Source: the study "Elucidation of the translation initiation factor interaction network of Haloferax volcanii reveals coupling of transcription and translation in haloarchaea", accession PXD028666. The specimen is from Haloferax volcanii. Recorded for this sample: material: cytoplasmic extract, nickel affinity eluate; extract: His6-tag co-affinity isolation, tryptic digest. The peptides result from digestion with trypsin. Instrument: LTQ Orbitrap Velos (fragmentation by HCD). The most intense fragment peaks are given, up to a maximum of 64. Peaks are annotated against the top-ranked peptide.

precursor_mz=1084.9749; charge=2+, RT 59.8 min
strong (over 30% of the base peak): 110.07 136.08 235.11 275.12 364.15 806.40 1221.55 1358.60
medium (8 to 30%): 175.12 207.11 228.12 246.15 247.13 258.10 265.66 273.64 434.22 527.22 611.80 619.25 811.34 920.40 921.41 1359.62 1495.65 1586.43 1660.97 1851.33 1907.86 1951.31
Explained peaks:
175.12 y1 +R
434.22 y4 +AGM
806.40 y7 +MQL
1221.55 y10 +HYD
1358.60 y11 +H
1495.65 y12 +H
235.11 b2 +YA
364.15 b3 +E
527.22 b4 +Y
811.34 b6 +FH
207.11 a2
247.13 HH-CO internal
275.12 HH internal
110.07 imm H
136.08 imm Y
Suggested sequence: YAEYFHHHYDMQLAGMR (firm)
Modifications: none; Formula: C98H133N27O26S2; Calculated mass: 2167.9356 Da; Precursor mass error: -0.2 ppm; Explained intensity: 73%; Measured neutral mass: 2167.935 Da; Order taken from the database: Y1-A2, H8-D10, M11-L13, A14-M16